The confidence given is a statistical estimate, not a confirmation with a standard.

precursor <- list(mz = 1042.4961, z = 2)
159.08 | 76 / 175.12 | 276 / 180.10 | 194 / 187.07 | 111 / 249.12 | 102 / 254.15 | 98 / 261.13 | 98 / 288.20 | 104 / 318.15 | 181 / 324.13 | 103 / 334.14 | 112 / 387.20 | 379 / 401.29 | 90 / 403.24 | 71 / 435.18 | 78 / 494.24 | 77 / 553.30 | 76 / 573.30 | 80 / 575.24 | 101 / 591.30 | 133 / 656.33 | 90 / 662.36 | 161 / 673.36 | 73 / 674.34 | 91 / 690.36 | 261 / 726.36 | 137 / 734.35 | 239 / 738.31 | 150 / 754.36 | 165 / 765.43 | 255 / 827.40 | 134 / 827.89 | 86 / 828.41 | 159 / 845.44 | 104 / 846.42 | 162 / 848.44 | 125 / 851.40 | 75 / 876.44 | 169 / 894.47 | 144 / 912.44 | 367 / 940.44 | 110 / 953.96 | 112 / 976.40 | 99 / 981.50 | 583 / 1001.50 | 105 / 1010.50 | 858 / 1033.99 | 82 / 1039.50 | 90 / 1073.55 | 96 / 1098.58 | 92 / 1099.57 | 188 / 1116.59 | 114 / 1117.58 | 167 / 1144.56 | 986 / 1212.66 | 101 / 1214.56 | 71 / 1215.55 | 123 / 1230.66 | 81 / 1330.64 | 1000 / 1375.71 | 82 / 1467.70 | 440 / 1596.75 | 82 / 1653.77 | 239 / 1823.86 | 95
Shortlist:
1. LM(+15.99)GLGEHWYSESNYILR (prob. 99%)
Chemical formula: C94H138N24O28S
Calculated monoisotopic mass: 2082.9833 Da
Mass error: -2.7 ppm
Observed mass: 2082.978 Da
Marked peaks:
159.08	internal GE-CO
175.12	y1
187.07	internal GE
254.15	b3-CH4SO
261.13	b2
288.20	y2
318.15	b3
401.29	y3
690.36	b7-CH4SO
726.36	a7
734.35	y11²⁺
754.36	b7
765.43	y6
876.44	b8-CH4SO
894.47	y7
912.44	y15²⁺
940.44	b8
981.50	y8
1010.50	precursor-CH4SO²⁺
1033.99	precursor-NH3²⁺
1039.50	b9-CH4SO
1144.56	y9
1330.64	y10
1467.70	y11
1596.75	y12
1653.77	y13
1823.86	y15

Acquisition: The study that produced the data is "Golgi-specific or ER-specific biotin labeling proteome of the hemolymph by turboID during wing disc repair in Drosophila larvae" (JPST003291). The sample was taken from Drosophila melanogaster. Sample conditions: material: larval hemolymph; genotype: fat body Mgat2-V5-TurboID (Golgi-targeted); treatment: wing disc ablation. The digest was prepared with trypsin. Run on Q Exactive, fragmented with HCD.